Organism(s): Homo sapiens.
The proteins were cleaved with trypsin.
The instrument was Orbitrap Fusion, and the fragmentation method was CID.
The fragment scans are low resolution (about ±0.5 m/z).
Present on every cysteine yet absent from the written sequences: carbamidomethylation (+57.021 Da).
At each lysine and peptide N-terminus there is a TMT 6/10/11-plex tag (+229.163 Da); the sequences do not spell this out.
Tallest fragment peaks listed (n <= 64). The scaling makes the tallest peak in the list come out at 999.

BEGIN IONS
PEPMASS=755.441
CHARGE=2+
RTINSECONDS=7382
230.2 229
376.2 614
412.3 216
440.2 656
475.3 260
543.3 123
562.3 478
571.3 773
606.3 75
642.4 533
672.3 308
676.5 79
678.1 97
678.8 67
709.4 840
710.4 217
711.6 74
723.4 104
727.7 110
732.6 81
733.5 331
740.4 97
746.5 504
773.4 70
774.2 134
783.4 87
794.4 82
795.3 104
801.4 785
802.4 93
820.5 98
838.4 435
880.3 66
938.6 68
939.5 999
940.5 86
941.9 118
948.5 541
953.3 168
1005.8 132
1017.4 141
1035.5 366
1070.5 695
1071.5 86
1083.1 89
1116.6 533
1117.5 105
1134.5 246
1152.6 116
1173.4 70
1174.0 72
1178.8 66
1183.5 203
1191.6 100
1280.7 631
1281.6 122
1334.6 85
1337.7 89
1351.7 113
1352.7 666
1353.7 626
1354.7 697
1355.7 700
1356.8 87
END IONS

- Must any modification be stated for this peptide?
  No, there is none to report.

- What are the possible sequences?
  PLMTEFSVK, 0.99

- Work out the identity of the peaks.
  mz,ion
376.2,y1+
412.3,a2+
440.2,b2+
475.3,y2+
543.3,a3+
562.3,y3+
571.3,b3+
672.3,b4+
709.4,y4+
710.4,y4+ isotope
746.5,precursor-H2O++
773.4,a5+
783.4,b5-H2O+
801.4,b5+
802.4,b5+ isotope
838.4,y5+
939.5,y6+
940.5,y6+ isotope
948.5,b6+
1017.4,b7-H2O+
1035.5,b7+
1070.5,y7+
1071.5,y7+ isotope
1134.5,b8+
1183.5,y8+

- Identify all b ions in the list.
  b2, b3, b4, b5, b6, b7 and b8.

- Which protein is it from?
  Inter-alpha-trypsin inhibitor heavy chain H5 (ITIH5, Q86UX2), residues 49 to 57.

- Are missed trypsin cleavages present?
  Count: 0.

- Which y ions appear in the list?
  y1, y2, y3, y4, y5, y6, y7 and y8.